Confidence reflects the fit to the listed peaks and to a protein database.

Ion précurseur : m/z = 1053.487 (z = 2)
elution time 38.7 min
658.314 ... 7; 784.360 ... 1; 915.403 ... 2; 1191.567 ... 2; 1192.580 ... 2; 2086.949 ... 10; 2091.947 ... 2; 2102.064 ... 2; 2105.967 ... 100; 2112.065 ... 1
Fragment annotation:
  658.314 y6+
  1191.567 y11+
  784.360 b7+
  915.403 b8+
  2105.967 precursor+
  1192.580 y11+ M+1
Proposed peptide: ENPWTGVMPHALDPEAADR
Estimated probability: 0.60
Lower-ranked matches: none of these 0.40
Precursor neutral mass: 2104.959 Da

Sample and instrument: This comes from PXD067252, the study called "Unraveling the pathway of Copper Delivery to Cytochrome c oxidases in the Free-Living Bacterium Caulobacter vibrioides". Sample: Caulobacter vibrioides NA1000. Sample conditions: strain: NA1000; material: whole cells. Digestion: trypsin. Instrument: timsTOF Pro.